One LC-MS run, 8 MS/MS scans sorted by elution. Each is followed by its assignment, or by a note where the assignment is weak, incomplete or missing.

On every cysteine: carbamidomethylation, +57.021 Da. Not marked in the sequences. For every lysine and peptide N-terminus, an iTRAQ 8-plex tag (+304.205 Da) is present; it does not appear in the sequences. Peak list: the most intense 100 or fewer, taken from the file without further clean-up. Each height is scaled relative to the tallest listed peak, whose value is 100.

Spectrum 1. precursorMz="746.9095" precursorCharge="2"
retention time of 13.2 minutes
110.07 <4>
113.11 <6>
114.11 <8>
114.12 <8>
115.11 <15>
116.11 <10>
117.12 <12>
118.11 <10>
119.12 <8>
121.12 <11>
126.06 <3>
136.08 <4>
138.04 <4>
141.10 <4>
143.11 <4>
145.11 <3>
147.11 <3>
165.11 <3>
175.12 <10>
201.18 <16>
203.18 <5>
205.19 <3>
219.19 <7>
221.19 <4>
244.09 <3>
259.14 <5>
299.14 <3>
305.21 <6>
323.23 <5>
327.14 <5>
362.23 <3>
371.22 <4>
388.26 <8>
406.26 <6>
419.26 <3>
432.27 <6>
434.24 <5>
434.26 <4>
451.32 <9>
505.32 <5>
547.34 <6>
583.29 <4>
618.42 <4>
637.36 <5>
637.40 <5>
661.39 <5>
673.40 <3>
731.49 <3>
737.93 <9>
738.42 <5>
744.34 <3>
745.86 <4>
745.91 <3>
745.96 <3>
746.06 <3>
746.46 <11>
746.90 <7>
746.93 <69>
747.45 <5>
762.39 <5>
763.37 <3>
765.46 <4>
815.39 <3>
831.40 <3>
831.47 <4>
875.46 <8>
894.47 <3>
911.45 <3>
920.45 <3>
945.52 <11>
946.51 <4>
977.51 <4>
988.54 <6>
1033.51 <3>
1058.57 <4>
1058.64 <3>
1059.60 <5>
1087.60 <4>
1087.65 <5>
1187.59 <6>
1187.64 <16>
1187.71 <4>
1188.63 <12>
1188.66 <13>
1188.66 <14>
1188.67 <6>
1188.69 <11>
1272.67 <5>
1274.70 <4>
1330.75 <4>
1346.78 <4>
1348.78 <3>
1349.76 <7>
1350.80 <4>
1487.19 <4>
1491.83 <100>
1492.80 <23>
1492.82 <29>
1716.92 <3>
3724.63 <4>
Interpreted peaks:
1491.83 precursor+
1492.82 precursor+ isotope
115.11 reporter ion
117.12 reporter ion
121.12 reporter ion
945.52 y9+
116.11 reporter ion
175.12 y1+
118.11 reporter ion
737.93 precursor-NH3++
114.11 reporter ion
119.12 reporter ion
114.12 reporter ion
406.26 a1+
113.11 reporter ion
305.21 cleaved tag
547.34 b2+
661.39 b3+
1059.60 b8-NH3+
977.51 b7+
946.51 y9+ isotope
434.26 b1+
1058.57 y10+
831.47 y8+
673.40 y6+
Proposed peptide: ELNASSAVLQR at M+1 (fairly high, 90%)
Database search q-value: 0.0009; Residues whose order the peaks leave open: A4-S5, S6-A7, V8-Q10

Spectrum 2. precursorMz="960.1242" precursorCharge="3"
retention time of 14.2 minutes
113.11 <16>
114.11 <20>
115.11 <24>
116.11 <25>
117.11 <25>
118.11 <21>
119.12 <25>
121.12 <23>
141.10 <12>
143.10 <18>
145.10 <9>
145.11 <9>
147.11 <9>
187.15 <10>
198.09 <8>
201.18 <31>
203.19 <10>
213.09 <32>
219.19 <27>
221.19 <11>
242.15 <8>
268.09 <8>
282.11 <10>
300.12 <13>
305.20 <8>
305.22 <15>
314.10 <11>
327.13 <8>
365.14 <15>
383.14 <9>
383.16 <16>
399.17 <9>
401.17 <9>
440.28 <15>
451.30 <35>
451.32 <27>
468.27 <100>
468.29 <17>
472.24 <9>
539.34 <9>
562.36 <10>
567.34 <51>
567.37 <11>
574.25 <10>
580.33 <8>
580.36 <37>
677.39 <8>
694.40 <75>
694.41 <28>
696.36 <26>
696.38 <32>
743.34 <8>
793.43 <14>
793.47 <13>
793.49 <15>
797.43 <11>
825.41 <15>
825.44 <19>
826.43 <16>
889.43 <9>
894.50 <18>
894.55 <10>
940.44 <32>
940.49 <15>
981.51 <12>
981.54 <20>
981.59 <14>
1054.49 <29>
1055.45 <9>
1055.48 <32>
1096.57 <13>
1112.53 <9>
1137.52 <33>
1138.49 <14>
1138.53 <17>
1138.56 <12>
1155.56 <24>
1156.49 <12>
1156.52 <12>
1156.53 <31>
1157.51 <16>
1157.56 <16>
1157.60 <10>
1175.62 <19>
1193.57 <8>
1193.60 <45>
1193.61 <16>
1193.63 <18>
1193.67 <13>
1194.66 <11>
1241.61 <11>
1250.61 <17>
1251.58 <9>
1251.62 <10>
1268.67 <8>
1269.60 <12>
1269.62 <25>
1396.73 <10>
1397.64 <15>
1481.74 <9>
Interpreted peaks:
468.27 b1+
694.40 y3+
567.34 b2+
580.36 y2+
1055.48 b6+
696.38 b3+
940.44 b5+
1156.53 b7+
451.32 y1+
1269.62 b8+
119.12 reporter ion
116.11 reporter ion
117.11 reporter ion
115.11 reporter ion
121.12 reporter ion
118.11 reporter ion
981.54 y6+
114.11 reporter ion
1175.62 y8-H2O+
825.44 b4+
1193.63 y8+
894.50 y5+
113.11 reporter ion
1157.51 b7+ isotope
305.22 cleaved tag
440.28 a1+
1397.64 b9+
1138.49 b7-H2O+
1096.57 y7+
300.12 int(PDS)
793.47 y4+
797.43 a4+
1241.61 a8+
562.36 y2-H2O+
282.11 int(PDS-H2O)
539.34 a2+
1251.58 b8-H2O+
1481.74 y11+
677.39 y3-NH3+
327.13 int(NPD)
Proposed peptide: YVEEN(deam)DTLQSSNPDSTVNEK (medium, 80%); else YVEENDTLQSSNPDSTVNEK at M+1 (very low, 10%)
The extra dalton could be deamidation or an isotope peak.
Source protein: Ras GTPase-activating protein-binding protein (Ahy_B01g056636, A0A445AZ83)

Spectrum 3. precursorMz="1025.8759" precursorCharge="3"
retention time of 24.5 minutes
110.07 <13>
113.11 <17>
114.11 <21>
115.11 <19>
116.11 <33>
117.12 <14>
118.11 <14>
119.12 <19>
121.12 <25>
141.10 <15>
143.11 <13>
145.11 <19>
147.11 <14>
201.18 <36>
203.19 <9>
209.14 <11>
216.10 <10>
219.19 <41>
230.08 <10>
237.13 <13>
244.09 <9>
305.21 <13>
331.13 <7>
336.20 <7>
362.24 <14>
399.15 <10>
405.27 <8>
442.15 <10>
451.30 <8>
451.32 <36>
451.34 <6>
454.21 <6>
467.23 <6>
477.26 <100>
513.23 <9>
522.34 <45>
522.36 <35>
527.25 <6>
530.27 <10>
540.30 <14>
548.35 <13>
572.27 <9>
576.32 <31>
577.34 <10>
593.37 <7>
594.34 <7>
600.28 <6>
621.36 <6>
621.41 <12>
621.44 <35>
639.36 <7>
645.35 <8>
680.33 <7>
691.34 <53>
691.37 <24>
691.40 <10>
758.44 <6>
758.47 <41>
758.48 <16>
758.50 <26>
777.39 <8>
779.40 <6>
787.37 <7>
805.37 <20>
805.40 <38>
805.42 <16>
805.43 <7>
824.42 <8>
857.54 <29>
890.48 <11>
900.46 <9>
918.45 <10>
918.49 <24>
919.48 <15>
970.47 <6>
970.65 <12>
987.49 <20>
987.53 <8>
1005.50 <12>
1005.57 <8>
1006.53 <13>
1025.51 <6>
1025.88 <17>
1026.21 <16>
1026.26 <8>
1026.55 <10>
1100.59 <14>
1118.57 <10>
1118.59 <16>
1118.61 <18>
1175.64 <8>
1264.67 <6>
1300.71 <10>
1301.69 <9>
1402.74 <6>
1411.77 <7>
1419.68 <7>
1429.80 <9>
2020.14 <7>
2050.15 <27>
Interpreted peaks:
477.26 b2+
805.40 b5+
451.32 y1+
621.44 y3+
522.36 y2+
116.11 reporter ion
576.32 b3+
857.54 y5+
121.12 reporter ion
691.37 b4+
918.49 b6+
114.11 reporter ion
987.49 b7-H2O+
115.11 reporter ion
119.12 reporter ion
113.11 reporter ion
758.48 y4+
1118.59 b8+
362.24 b1+
118.11 reporter ion
117.12 reporter ion
1100.59 b8-H2O+
110.07 immonium H
305.21 cleaved tag
548.35 a3+
970.65 y6+
1005.50 b7+
1300.71 y9+
900.46 b6-H2O+
1301.69 b11-H2O+
1175.64 b9+
787.37 b5-H2O+
336.20 int(VHV)
593.37 y8++
1411.77 y10-NH3+
331.13 int(DNT)
1402.74 b12-H2O+
Proposed peptide: GDVN(deam)NISIGSGTNIQDNTLVHVAK (fairly high, 90%); else GDVNN(deam)ISIGSGTNIQDNTLVHVAK (very low, 10%)
The doubt is over which residue is modified.
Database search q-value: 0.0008; Residues whose order the peaks leave open: S10-Q15, N17-T18

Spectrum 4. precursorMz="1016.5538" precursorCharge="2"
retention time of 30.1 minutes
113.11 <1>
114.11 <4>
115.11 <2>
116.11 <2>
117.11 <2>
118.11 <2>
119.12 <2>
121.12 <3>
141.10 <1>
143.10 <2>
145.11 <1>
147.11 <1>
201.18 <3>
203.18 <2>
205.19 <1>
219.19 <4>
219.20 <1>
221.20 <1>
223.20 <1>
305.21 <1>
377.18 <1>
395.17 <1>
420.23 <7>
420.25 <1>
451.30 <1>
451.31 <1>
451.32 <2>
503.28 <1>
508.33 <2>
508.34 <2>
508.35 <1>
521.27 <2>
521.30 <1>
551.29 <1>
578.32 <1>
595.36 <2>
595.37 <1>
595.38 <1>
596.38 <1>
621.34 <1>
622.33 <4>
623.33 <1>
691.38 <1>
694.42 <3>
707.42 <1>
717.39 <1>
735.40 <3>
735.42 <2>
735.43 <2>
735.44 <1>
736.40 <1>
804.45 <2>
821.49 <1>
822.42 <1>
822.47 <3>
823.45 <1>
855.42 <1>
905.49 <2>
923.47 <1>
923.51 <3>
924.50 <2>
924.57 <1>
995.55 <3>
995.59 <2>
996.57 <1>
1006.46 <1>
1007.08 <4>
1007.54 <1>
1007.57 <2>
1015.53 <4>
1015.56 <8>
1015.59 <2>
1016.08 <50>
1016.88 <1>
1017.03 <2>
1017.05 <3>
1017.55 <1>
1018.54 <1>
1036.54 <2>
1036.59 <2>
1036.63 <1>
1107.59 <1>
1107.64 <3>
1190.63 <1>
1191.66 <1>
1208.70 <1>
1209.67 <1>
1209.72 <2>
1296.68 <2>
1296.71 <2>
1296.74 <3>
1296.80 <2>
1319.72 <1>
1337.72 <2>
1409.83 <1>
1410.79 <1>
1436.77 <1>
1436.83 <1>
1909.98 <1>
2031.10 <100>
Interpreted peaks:
1016.08 precursor++
420.23 b1+
622.33 b3+
1007.08 precursor-H2O++
114.11 reporter ion
1296.74 y10+
1107.64 b8+
121.12 reporter ion
923.51 b6+
822.47 b5+
995.55 y7+
694.42 y4+
119.12 reporter ion
115.11 reporter ion
1337.72 b10+
451.32 y1+
924.50 b6+ isotope
118.11 reporter ion
735.42 b4+
905.49 b6-H2O+
117.11 reporter ion
1036.59 b7+
1209.72 y9+
116.11 reporter ion
804.45 b5-H2O+
1007.57 precursor-H2O++ isotope
508.34 y2+
113.11 reporter ion
1436.77 b11+
521.30 b2+
1018.54 b7-H2O+
1191.66 y9-H2O+
595.37 y3+
717.39 b4-H2O+
1319.72 b10-H2O+
596.38 y3+ isotope
503.28 b2-H2O+
924.57 y6+
1190.63 b9-H2O+
1208.70 b9+
1409.83 y11+
1007.54 precursor-NH3++
623.33 b3+ isotope
Proposed peptide: DTTISTLATEVSGK at M+1 (high, 99%)
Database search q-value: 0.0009; Residues whose order the peaks leave open: none

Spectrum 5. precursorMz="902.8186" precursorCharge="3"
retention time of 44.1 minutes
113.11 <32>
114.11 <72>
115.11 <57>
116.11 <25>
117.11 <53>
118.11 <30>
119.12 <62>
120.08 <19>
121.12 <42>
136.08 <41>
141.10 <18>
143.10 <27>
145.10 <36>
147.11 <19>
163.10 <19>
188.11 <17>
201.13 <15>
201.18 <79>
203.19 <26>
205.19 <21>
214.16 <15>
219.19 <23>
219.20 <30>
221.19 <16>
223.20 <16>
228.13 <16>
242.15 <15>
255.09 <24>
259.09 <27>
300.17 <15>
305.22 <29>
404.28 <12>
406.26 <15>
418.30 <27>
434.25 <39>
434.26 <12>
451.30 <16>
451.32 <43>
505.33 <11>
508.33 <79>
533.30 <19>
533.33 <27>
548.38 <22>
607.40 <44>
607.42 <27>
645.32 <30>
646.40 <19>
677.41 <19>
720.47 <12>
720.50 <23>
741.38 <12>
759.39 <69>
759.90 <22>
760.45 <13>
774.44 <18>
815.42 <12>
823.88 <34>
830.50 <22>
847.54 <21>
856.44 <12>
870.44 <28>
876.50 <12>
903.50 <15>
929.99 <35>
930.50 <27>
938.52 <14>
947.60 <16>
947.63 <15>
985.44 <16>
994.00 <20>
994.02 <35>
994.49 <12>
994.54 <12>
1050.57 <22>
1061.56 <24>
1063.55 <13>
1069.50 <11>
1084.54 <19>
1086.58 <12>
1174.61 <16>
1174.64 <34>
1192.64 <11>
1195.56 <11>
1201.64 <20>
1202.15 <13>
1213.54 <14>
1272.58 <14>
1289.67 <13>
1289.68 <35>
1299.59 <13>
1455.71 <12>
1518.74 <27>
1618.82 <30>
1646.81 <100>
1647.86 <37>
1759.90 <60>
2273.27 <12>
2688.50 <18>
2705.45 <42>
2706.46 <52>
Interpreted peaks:
1646.81 b11+
508.33 y2+
114.11 reporter ion
759.39 b10++
119.12 reporter ion
1759.90 b12+
115.11 reporter ion
117.11 reporter ion
451.32 y1+
121.12 reporter ion
434.25 b1+
1647.86 y12+
929.99 b13++
994.02 b14++
1174.64 b7+
823.88 b11++
113.11 reporter ion
1618.82 a11+
118.11 reporter ion
645.32 b8++
305.22 cleaved tag
930.50 b13++ isotope
607.42 y3+
533.33 b2+
116.11 reporter ion
720.50 y4+
1050.57 b15++
646.40 b3+
774.44 b4+
947.63 y6+
406.26 a1+
1289.67 b8+
2273.27 y17+
994.54 b14++ isotope
815.42 b11-NH3++
505.33 a2+
Proposed peptide: EVLQREDDLN(deam)EIVQLVGK (high, 99%)
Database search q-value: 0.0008; Source protein: V-type proton ATPase catalytic subunit A (Ahy_A04g021649, A0A445DLJ6); Residues whose order the peaks leave open: R5-E6, L9-N10

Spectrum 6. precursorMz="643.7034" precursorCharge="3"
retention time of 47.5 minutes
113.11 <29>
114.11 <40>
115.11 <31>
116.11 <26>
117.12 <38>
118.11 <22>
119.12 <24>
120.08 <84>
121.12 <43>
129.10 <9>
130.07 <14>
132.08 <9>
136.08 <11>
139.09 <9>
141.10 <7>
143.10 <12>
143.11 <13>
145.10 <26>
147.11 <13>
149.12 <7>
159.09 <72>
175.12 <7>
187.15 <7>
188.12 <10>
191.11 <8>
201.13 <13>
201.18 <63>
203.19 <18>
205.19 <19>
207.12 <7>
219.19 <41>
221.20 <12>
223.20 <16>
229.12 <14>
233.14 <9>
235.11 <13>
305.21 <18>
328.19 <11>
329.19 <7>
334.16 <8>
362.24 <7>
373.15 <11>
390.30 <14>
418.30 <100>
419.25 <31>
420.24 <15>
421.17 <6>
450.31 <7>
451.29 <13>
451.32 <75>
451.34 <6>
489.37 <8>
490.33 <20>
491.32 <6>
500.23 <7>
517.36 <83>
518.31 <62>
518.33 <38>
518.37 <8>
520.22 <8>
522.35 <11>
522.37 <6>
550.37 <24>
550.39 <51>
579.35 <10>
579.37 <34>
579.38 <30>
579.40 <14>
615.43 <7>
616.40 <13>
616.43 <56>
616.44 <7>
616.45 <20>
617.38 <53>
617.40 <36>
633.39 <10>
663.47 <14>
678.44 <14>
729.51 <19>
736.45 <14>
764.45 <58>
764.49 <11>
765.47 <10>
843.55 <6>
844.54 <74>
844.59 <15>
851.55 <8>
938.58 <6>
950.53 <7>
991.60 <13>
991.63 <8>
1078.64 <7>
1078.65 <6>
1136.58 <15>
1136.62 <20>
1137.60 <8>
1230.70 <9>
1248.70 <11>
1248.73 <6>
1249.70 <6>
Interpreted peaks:
451.32 y1+
159.09 immonium W
764.45 b5+
121.12 reporter ion
114.11 reporter ion
518.33 b3+
117.12 reporter ion
617.40 b4+
115.11 reporter ion
419.25 b2+
579.38 y3+
113.11 reporter ion
116.11 reporter ion
119.12 reporter ion
118.11 reporter ion
490.33 a3+
1136.62 b8+
305.21 cleaved tag
678.44 y4+
522.35 y2+
328.19 int(DLV)
373.15 int(WAD)
1137.60 b8+ isotope
520.22 int(FWAD)
362.24 b1+
950.53 b6+
Proposed peptide: GGVVFWADLVGAK at M+2 (high, 99%)
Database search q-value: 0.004; Residues whose order the peaks leave open: A7-D8

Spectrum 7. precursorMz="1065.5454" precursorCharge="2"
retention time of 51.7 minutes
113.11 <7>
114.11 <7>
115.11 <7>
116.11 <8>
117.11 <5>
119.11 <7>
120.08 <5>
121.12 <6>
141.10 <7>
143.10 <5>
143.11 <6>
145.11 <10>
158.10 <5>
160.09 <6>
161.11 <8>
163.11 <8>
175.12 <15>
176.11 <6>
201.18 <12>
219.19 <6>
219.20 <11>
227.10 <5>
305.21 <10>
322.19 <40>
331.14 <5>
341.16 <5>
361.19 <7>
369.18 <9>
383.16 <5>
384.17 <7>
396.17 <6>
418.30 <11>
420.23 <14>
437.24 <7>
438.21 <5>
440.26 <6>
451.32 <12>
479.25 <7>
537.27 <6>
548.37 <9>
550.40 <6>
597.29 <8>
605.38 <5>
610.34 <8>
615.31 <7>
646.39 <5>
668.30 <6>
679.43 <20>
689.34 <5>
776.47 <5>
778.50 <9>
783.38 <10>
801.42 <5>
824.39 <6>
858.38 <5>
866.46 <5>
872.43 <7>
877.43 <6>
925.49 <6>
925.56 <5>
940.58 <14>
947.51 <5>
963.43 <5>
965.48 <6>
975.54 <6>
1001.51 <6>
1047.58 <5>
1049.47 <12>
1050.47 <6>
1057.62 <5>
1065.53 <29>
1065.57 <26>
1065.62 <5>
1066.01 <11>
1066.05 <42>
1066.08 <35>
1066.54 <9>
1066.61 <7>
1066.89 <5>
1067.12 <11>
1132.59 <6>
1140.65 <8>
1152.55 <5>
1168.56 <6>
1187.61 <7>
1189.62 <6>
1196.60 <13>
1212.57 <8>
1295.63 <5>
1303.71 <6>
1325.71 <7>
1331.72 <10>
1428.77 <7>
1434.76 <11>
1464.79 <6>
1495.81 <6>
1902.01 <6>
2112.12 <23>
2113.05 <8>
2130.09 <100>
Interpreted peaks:
2130.09 precursor+
322.19 y2+
1065.57 precursor++
175.12 y1+
418.30 b1+
783.38 y15-H2O++
305.21 cleaved tag
1331.72 b10+
116.11 reporter ion
1212.57 y12+
114.11 reporter ion
115.11 reporter ion
119.11 reporter ion
1325.71 y13+
113.11 reporter ion
975.54 b6+
121.12 reporter ion
117.11 reporter ion
158.10 y1-NH3+
Proposed peptide: IEEELGSVAVYAGAN(deam)FR (fairly high, 95%)
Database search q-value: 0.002; Source protein: phosphopyruvate hydratase (Ahy_A06g027922, A0A445CQ67); Residues whose order the peaks leave open: S7-V10, Y11-N15

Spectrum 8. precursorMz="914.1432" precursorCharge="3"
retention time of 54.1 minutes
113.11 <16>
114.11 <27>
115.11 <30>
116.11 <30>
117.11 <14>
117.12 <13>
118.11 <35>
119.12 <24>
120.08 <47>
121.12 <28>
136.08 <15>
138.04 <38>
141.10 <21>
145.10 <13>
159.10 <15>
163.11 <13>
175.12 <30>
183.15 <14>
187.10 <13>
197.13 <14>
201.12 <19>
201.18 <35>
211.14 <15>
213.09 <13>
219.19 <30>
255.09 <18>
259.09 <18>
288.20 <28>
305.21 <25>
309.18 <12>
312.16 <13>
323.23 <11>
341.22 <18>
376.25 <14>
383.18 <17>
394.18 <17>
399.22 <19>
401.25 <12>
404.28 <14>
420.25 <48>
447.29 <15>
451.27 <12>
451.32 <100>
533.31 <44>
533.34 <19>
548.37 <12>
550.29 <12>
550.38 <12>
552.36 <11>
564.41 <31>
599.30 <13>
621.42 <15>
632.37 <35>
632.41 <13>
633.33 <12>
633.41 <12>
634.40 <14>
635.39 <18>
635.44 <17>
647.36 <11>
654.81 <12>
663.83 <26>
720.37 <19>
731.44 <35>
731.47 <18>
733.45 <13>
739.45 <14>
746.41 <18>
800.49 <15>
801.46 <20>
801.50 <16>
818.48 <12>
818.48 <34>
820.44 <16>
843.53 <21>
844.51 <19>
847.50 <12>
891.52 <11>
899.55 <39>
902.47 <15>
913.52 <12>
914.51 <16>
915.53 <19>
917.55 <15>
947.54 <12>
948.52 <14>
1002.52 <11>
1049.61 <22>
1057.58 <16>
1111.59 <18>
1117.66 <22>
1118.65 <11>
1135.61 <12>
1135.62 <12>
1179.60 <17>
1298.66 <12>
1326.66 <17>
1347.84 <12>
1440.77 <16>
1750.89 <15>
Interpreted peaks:
451.32 y1+
118.11 reporter ion
115.11 reporter ion
116.11 reporter ion
121.12 reporter ion
114.11 reporter ion
663.83 b9++
305.21 cleaved tag
119.12 reporter ion
801.46 b5-NH3+
720.37 b10++
1179.60 b8-H2O+
1326.66 b9+
820.44 b12++
113.11 reporter ion
801.50 b5-H2O+ isotope
1750.89 b13-H2O+
621.42 y3+
136.08 immonium Y
800.49 b5-H2O+
117.11 reporter ion
117.12 reporter ion
599.30 b8++
654.81 b9-H2O++
818.48 b5+
550.38 y2+
1135.61 b18-H2O++
1298.66 a9+
947.54 b6+
550.29 y7++
Proposed peptide: RATGQEYSELLSEFMAAVK at M+2 (high, 99%)
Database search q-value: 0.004; Source protein: Malic enzyme (Ahy_A05g023259, A0A445D2W2); Residues whose order the peaks leave open: R1-Q5, Y7-S8, L11-S12, E13-A16

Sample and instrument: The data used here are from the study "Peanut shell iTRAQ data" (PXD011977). In terms of species, the sample is from Arachis hypogaea. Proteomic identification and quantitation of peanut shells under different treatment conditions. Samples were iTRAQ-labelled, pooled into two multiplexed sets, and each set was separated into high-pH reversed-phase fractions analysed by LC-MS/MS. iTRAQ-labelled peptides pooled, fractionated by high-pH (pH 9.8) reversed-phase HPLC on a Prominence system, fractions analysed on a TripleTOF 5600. Cleaved with trypsin. The experiment used TripleTOF 5600 as its mass spectrometer.